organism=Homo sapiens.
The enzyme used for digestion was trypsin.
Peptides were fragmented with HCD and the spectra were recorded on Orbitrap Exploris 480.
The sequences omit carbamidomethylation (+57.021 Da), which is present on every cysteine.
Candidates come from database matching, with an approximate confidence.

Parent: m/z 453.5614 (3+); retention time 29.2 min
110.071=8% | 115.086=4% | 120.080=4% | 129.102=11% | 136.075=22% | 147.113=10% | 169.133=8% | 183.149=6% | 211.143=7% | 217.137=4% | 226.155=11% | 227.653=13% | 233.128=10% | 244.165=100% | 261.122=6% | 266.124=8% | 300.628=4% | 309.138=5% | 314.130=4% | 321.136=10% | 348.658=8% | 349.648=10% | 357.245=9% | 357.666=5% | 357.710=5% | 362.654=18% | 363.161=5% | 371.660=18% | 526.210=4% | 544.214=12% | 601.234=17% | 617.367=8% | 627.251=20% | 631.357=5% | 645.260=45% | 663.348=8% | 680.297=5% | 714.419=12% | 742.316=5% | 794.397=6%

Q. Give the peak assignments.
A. immonium H (110.071), y1-18 (129.102), immonium Y (136.075), y1 (147.113), internal PL-28 (183.149), internal PL (211.143), y2-18 (226.155), y4^2+ (227.653), internal PY-28 (233.128), y2 (244.165), internal PY (261.122), b3 (266.124), b6-18^2+ (314.130), y3 (357.245), y6^2+ (357.710), b7-18^2+ (362.654), b7^2+ (371.660), b5-18 (526.210), b5 (544.214), y5 (617.367), b6-18 (627.251), b6 (645.260), y6 (714.419), b7 (742.316)

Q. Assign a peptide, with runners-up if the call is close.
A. AGHYDTPYPLPK 99%

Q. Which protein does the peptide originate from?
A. Aminopeptidase N (ANPEP, P15144), residues 329 to 340.